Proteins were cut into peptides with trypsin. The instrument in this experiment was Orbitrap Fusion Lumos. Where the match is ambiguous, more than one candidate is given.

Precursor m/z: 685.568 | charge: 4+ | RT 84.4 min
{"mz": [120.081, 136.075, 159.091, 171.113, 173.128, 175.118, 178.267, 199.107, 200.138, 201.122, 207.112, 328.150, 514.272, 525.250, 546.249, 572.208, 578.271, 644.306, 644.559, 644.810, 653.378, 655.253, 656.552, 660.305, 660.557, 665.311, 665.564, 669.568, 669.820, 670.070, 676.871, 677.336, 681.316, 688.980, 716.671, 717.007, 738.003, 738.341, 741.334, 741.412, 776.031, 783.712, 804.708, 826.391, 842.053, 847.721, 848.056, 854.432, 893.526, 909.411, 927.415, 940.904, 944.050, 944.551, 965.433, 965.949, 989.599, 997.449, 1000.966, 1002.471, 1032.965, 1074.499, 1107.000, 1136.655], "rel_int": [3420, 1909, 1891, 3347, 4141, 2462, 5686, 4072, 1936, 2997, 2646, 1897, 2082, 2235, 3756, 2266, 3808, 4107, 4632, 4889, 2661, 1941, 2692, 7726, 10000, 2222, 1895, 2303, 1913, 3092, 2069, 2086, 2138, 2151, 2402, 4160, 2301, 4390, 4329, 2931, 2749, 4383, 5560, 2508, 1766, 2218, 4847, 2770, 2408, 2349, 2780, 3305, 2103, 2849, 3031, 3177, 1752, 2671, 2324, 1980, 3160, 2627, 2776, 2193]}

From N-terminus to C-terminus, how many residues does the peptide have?
22 amino acid residues.

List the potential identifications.
- TPESLFALEDM[Oxidation]RDKYWYNM[Oxidation]AAR 99%

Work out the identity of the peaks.
y1 (175.118), y5 (578.271), y6 (741.334), y7 (927.415), y12³⁺ (546.249), y14²⁺ (940.904), y15²⁺ (997.449), y16²⁺ (1032.965), y16³⁺ (688.980), y17³⁺ (738.003), y19³⁺ (804.708), y20³⁺ (847.721), y21⁴⁺ (660.305), b2 (199.107), b3 (328.150), y5-CH4SO (514.272), y6-CH4SO (677.336), y16-CH4SO²⁺ (1000.966), a2 (171.113), precursor-CH4SO⁴⁺ (669.568), precursor-NH3⁴⁺ (681.316), imm. F (120.081), imm. Y (136.075), imm. W (159.091), y21⁴⁺ iso1 (660.557), precursor-CH4SO⁴⁺ iso1 (669.820), precursor-CH4SO⁴⁺ iso2 (670.070), y17³⁺ iso1 (738.341), y20³⁺ iso1 (848.056)